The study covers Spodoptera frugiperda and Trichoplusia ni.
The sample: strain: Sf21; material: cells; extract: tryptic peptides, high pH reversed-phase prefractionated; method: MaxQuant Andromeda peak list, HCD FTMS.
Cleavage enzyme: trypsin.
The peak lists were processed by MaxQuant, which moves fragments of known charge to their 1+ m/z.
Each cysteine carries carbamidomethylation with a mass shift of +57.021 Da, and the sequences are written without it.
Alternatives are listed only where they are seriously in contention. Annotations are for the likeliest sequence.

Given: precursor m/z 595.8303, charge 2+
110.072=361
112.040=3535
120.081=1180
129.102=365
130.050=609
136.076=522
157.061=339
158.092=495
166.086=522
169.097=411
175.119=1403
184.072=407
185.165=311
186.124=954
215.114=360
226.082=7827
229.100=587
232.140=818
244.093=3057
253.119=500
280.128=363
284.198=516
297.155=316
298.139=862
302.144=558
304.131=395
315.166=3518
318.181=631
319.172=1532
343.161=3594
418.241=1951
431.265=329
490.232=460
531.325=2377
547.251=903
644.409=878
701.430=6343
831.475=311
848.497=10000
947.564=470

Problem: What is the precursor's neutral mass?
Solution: Applying (m/z − 1.00728) × 2 yields 1189.646 Da.

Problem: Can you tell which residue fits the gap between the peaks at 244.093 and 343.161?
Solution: Observed difference: 99.068. Matching residue: valine (V). Residue mass: 99.068.

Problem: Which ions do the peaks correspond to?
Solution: 120.081: immonium F, 130.050: b1, 158.092: y1-NH3, 175.119: y1, 215.114: y2-NH3, 226.082: b2-H2O, 232.140: y2, 244.093: b2, 284.198: int(GLI), 302.144: y3-NH3, 315.166: a3, 318.181: int(FGL), 319.172: y3, 343.161: b3, 418.241: y4, 431.265: int(FGLI), 490.232: b4, 531.325: y5, 547.251: b5, 644.409: y6, 701.430: y7, 831.475: y8-NH3, 848.497: y8, 947.564: y9

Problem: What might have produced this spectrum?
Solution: (ac)-SNVFGLIVSGR
Assignment confidence: 99%

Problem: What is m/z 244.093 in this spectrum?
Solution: m/z 244.093 is identified as b2, representing the first 2 residues (SN), charge 1+.

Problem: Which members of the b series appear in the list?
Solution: b1, b2, b3, b4 and b5.

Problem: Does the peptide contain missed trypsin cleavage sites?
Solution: Count: 0.

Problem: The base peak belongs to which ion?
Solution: The peak at m/z 848.497 comes from y8, that is, the last 8 residues (FGLIVSGR), charge 1+.